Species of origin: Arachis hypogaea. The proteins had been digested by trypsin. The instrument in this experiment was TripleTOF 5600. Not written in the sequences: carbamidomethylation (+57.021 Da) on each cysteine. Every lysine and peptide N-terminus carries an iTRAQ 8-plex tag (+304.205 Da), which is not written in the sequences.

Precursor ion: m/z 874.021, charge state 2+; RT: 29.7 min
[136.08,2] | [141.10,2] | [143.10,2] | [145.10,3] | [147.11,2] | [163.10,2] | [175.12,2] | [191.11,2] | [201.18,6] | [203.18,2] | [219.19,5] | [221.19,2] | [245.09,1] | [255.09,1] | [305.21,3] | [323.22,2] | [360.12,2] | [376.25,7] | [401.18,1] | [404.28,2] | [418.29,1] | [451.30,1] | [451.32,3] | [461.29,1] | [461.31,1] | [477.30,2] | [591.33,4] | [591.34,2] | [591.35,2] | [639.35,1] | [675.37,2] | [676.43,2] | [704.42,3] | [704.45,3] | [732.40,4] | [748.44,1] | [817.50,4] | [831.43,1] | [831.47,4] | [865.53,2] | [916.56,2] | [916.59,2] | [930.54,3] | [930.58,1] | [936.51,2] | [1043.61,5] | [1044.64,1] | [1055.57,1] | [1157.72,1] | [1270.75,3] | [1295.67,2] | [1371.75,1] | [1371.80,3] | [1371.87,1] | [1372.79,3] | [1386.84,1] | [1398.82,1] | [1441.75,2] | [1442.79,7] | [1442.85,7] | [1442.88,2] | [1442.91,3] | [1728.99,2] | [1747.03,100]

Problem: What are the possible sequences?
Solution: ATNILVVGATGTLGR
Estimated probability: 0.99

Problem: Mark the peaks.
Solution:
y1	175.12
b1	376.25
b2	477.30
b3	591.34
y7	675.37
a4	676.43
b4	704.42
y8	732.40
b5	817.50
y9	831.47
b6	916.59
y10	930.54
y11	1043.61
y13	1270.75
y14	1371.80